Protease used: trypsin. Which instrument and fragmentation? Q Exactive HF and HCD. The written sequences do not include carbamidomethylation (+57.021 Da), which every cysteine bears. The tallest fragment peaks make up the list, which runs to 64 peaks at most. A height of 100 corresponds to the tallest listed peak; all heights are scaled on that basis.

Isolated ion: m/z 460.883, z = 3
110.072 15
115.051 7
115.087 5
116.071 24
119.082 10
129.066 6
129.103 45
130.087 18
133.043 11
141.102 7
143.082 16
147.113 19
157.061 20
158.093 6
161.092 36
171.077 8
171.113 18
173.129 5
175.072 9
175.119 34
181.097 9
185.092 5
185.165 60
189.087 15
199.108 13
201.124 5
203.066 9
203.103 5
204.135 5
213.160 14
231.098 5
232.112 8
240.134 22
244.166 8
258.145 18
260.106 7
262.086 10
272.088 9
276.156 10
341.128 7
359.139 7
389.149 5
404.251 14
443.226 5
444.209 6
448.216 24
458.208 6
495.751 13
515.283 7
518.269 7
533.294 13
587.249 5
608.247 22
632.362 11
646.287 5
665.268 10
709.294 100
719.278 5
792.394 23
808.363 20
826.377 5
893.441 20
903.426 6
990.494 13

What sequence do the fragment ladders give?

Precursor (3+) at m/z 460.883: neutral mass 1379.627 Da.

The y series is read from the C-terminus and starts from water plus a proton (19.018):
y1 147.113: +128.095 = K
y2 276.156: +129.043 = E
y3 404.251: +128.095 = K
y4 533.294: +129.043 = E
y5 632.362: +99.068 = V
y6 792.394: +160.032 = C(+57.02)
y7 893.441: +101.047 = T
y8 990.494: +97.053 = P
Subtract the last y ion from the whole peptide (MH+): 390.14 = an unassigned stretch

That gives [390.14]PTCVEKEK; these steps do not settle the rest.

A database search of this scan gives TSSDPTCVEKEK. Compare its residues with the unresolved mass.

TSSD accounts for the 390.14 gap (calc. 390.139).
Calculated mass 1379.624 Da; observed 1379.627 Da.

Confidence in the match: 99%
Marked peaks:
147.113	y1
276.156	y2
404.251	y3
533.294	y4
632.362	y5
792.394	y6
893.441	y7
990.494	y8
495.751	y8^2
189.087	b2
129.103	y1-H2O
130.087	y1-NH3
258.145	y2-H2O
515.283	y4-H2O
171.077	b2-H2O
161.092	a2
341.128	int PTC-H2O
359.139	int PTC
389.149	int CVE
458.208	int PTCV
587.249	int PTCVE
133.043	C(cam) immonium